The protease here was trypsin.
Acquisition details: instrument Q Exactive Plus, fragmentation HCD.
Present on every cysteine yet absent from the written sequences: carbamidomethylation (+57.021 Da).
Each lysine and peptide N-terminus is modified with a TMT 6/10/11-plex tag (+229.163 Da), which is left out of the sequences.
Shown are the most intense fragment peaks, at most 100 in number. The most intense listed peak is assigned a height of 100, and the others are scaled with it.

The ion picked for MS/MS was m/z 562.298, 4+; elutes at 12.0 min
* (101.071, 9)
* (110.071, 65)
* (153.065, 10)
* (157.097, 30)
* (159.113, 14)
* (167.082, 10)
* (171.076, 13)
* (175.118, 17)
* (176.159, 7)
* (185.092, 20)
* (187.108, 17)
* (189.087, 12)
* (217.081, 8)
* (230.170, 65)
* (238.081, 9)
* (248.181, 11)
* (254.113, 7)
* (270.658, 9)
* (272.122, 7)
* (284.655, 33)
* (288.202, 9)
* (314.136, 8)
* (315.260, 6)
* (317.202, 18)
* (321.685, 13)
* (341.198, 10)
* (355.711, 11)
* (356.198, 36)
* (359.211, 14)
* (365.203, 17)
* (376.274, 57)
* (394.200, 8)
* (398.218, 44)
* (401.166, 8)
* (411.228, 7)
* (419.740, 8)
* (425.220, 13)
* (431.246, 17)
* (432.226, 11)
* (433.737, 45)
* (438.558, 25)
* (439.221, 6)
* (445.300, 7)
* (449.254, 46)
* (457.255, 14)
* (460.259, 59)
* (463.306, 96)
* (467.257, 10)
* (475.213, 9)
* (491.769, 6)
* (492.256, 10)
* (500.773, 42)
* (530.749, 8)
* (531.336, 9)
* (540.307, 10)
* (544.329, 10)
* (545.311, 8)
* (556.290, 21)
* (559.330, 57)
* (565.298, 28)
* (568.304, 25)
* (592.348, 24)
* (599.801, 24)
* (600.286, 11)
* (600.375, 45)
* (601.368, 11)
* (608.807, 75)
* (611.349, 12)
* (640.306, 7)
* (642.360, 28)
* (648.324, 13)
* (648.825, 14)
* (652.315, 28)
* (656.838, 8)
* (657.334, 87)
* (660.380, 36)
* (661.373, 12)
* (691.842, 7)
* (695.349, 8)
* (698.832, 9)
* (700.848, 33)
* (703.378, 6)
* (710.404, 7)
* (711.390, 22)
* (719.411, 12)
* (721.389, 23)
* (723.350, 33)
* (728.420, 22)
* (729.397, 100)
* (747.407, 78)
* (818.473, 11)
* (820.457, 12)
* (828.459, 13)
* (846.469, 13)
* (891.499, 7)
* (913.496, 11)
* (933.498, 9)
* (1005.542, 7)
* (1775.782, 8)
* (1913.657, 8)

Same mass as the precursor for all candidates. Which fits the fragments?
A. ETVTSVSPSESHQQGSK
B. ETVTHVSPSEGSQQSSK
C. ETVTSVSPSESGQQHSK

The answer is C.

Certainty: 99%
Annotation:
- b5-H2O, 729.397
- y2, 463.306
- y10²⁺, 657.334
- b5, 747.407
- y9²⁺, 608.807
- whole tag, 230.170
- imm H, 110.071
- b2, 460.259
- y1, 376.274
- b3, 559.330
- y3, 600.375
- y7²⁺, 500.773
- b4, 660.380
- y4-NH3²⁺, 356.198
- y11²⁺, 700.848
- internal-SP-CO, 157.097
- y8²⁺, 565.298
- b4-H2O, 642.360
- y10³⁺, 438.558
- y9-H2O²⁺, 599.801
- y4-NH3, 711.390
- y4, 728.420
- y8-H2O²⁺, 556.290
- internal-SP, 185.092
- internal-SV, 187.108
- b1, 359.211
- internal-SV-CO, 159.113
- y6²⁺, 457.255
- y10-NH3²⁺, 648.825
- b6-H2O, 828.459
- b6, 846.469
- y10-H2O²⁺, 648.324
- internal-TS-H2O, 171.076
- internal-TS, 189.087
- a5, 719.411
- y9-NH3²⁺, 600.286
- y6, 913.496
- y4-H2O²⁺, 355.711
- internal-SP-H2O, 167.082
- y7-NH3²⁺, 492.256
- b7, 933.498
- a3, 531.336
- imm Q, 101.071
- internal-SPSE, 401.166
- y5-H2O²⁺, 419.740
- internal-SE, 217.081
- internal-PSE, 314.136
- y4-H2O, 710.404
- internal-SPS-H2O, 254.113
- y11-H2O²⁺, 691.842
- y2-H2O, 445.300
- internal-SPS, 272.122
- y7-H2O²⁺, 491.769